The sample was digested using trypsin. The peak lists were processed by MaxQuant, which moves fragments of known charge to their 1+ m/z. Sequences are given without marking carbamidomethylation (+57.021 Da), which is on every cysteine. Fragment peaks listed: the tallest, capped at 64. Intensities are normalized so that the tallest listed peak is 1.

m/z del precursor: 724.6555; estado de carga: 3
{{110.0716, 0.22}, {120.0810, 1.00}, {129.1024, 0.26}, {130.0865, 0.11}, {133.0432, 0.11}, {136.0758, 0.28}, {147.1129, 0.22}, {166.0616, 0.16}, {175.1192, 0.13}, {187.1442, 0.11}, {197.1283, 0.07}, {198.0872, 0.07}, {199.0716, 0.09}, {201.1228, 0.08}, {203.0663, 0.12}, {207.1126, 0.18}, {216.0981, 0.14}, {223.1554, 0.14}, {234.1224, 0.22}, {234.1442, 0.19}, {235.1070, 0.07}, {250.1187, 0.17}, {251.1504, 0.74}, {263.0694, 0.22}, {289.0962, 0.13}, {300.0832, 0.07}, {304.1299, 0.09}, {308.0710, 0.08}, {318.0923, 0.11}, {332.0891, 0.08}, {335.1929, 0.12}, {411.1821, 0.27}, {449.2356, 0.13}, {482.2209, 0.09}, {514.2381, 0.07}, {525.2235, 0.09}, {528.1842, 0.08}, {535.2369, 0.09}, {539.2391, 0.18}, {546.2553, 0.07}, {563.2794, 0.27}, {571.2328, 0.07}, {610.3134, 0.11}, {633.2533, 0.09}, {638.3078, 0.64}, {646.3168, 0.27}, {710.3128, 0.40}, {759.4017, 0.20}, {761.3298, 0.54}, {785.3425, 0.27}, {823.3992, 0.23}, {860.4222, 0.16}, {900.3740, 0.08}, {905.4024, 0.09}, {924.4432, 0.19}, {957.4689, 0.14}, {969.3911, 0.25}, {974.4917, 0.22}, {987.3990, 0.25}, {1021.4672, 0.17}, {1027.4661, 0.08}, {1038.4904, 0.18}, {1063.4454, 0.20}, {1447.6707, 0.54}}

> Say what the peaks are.
- y(1) +K, 147.1129
- y(2) +S, 234.1442
- y(3) +T, 335.1929
- y(4) +N, 449.2356
- y(5) +N, 563.2794
- y(6) +M(ox), 710.3128
- y(7) +L, 823.3992
- y(8) +T, 924.4432
- y(9) +N, 1038.4904
- b(2) +LH, 251.1504
- b(3) +C, 411.1821
- b(4) +A, 482.2209
- b(5) +G, 539.2391
- b(6) +V, 638.3078
- b(7) +M(ox), 785.3425
- b(8) +D, 900.3740
- b(9) +S, 987.3990
- y(1)-H2O, 129.1024
- y(1)-NH3, 130.0865
- y(5)-NH3, 546.2553
- y(6)-CH4SO, 646.3168
- y(7)-CH4SO, 759.4017
- y(9)-CH4SO, 974.4917
- y(9)-NH3, 1021.4672
- b(9)-H2O, 969.3911
- a(2), 223.1554
- a(6), 610.3134
- internal NT-H2O, 198.0872
- internal DS, 203.0663
- internal SF-CO, 207.1126
- internal NT, 216.0981
- internal SF, 235.1070
- internal M(ox)D, 263.0694
- internal CAG, 289.0962
- internal GVM(ox), 304.1299
- Imm-H, 110.0716
- Imm-F, 120.0810
- Imm-C(cam), 133.0432

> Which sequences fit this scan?
LHCAGVM(ox)DSFNTLM(ox)NNTSK, 0.99